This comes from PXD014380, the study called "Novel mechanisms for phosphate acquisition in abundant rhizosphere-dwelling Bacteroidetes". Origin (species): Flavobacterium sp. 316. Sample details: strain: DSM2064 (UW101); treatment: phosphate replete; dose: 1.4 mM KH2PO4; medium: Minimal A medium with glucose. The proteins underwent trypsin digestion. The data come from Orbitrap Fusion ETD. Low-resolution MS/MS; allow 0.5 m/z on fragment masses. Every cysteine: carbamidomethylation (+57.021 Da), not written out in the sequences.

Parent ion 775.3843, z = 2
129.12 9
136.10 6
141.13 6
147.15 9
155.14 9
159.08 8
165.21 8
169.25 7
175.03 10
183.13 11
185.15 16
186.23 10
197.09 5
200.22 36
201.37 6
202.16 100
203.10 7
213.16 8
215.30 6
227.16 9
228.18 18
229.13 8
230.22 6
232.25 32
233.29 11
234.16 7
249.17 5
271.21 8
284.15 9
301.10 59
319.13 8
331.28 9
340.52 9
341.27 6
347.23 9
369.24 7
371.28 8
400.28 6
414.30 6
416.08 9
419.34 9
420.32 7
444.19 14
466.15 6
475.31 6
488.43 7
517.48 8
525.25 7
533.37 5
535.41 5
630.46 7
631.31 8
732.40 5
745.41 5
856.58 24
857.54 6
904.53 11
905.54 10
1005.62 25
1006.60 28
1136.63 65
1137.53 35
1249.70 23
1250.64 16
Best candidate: SNVLMTCNWLVGR
Estimated confidence: 0.99
Other contenders: none
Chemical formula: C66H108N20O19S2; Calculated monoisotopic mass: 1548.7541 Da; Mass error: -0.0 ppm; Bond coverage: 8 of 12; Order not shown by the fragments: S1-N2, C7-N8, W9-L10, G12-R13
Marked peaks: Imm-W at 159.08; b2-NH3 at 185.15; b2 at 202.16; y2-NH3 at 215.30; y2 at 232.25; b3-NH3 at 284.15; b3 at 301.10; y3 at 331.28; b4 at 414.30; y5 at 630.46; y7 at 904.53; y8 at 1005.62; y9 at 1136.63; y9 isotope at 1137.53; y10 at 1249.70; y10 isotope at 1250.64